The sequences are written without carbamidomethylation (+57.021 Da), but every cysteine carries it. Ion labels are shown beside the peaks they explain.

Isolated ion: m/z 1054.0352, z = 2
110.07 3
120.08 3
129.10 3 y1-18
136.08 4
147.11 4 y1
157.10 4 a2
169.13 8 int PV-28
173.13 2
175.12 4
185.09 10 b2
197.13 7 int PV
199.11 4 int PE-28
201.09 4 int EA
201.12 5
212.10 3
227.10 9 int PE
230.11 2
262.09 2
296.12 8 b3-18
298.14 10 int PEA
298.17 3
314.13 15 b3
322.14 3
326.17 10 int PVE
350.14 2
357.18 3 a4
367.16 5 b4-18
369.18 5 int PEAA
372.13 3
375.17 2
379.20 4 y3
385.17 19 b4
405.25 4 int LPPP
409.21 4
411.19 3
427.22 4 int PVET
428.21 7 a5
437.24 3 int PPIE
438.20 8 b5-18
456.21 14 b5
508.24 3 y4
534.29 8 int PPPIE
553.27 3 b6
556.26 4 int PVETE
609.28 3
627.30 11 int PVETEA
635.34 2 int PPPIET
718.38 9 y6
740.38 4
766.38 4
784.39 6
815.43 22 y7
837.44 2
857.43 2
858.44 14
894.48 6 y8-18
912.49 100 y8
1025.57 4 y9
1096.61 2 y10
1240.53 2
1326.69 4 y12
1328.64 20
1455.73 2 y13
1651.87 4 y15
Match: SPEAAPVETEALPPPIETMK (very strong)
Formula: C93H151N21O32S
Calculated monoisotopic mass: 2106.0555 Da
Mass error: +0.2 ppm
Share of listed intensity explained: 77%
Backbone bonds with an ion: 15 of 19
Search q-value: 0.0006
Observed mass: 2106.056 Da

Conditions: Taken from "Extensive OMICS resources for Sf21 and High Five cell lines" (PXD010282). Species in the dataset: Spodoptera frugiperda and Trichoplusia ni. Sample details: strain: Sf21; material: cells; extract: tryptic peptides, high pH reversed-phase prefractionated; method: MaxQuant Andromeda peak list, HCD FTMS. The protease used was trypsin. Processing: isotope clusters collapsed and converted to charge 1; other peaks left as measured.